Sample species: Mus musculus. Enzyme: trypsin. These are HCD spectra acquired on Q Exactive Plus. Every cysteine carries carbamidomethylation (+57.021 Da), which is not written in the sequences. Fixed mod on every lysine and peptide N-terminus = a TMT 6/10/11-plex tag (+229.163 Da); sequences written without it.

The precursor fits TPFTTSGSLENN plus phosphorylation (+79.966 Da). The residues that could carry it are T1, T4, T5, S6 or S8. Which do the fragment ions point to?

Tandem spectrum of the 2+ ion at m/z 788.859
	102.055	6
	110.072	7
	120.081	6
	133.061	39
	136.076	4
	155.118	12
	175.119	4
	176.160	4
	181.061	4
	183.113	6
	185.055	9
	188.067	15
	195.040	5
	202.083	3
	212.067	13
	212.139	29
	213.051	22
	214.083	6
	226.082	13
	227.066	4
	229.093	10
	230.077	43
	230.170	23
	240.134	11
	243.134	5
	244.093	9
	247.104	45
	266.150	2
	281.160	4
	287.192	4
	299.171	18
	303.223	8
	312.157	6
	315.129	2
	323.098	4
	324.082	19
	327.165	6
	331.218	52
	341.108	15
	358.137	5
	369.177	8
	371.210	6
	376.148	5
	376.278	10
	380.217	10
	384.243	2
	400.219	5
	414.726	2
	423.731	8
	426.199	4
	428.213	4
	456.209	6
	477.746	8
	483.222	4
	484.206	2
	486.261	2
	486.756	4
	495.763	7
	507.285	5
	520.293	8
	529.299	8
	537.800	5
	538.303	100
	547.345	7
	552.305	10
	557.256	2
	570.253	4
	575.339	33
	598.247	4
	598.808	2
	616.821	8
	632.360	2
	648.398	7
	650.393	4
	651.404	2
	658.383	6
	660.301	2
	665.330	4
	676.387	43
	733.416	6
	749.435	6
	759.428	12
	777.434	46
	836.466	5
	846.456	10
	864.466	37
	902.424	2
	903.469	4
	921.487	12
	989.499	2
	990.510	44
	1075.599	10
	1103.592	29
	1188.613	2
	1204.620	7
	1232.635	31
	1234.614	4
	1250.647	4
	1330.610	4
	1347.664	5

Answer: S8 (TPFTTSGS(+79.97)LENN). Fits S8, not S6: b(6) at 864.466 and b(7) at 921.487. Take b(5) at 777.434, b(6) at 864.466 and b(7) at 921.487: this evidence fits S8 and not T5. The site that agrees with b(4) at 676.387, b(5) at 777.434 and b(6) at 864.466 is S8 and not T4.

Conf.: near certain
Annotation: 133.061 y(1), 247.104 y(2), 376.148 y(3), 331.218 b(1), 575.339 b(3), 676.387 b(4), 777.434 b(5), 864.466 b(6), 921.487 b(7), 1330.610 b(10), 229.093 y(2)-H2O, 230.077 y(2)-NH3, 358.137 y(3)-H2O, 658.383 b(4)-H2O, 759.428 b(5)-H2O, 846.456 b(6)-H2O, 903.469 b(7)-H2O, 990.510 b(8)-H3PO4, 1103.592 b(9)-H3PO4, 1232.635 b(10)-H3PO4, 303.223 a(1), 547.345 a(3), 749.435 a(5), 836.466 a(6), 226.082 int. EN-H2O, 243.134 int. LE, 244.093 int. EN, 102.055 immonium E, 120.081 immonium F, 230.170 intact tag